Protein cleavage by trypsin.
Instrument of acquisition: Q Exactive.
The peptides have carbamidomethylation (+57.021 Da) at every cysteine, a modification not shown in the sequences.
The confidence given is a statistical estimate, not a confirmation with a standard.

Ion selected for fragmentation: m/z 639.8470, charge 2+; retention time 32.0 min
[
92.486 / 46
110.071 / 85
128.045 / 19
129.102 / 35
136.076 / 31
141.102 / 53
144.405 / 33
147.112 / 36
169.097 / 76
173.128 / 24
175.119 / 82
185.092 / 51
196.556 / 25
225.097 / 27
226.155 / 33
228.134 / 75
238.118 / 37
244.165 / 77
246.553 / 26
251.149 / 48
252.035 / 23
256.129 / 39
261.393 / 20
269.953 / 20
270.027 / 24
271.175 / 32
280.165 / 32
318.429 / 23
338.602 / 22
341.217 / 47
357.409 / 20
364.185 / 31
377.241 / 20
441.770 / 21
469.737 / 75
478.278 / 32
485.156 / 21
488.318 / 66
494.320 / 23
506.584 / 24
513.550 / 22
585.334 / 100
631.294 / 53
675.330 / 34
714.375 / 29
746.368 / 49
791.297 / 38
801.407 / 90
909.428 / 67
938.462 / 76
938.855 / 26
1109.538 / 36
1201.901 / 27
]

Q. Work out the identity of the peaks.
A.
immonium H: 110.07
y1: 175.12
b3: 228.13
y2-NH3: 271.18
b4: 341.22
y8++: 469.74
b5: 478.28
y5: 585.33
y6: 714.38
y7: 801.41
y8: 938.46

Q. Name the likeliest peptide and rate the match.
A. {"AGVLHSEPEALR": 0.90}

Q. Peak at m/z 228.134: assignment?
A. The signal at m/z 228.134 corresponds to b3, namely the first 3 residues (AGV), charge 1+.

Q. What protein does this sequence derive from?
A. D-serine dehydratase (zgc:162816, A0A671YLA9), residues 143 to 154.

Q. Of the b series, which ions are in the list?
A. b3, b4 and b5.

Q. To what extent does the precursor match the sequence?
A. The calculated m/z is 639.8437, so the error is +5.2 ppm.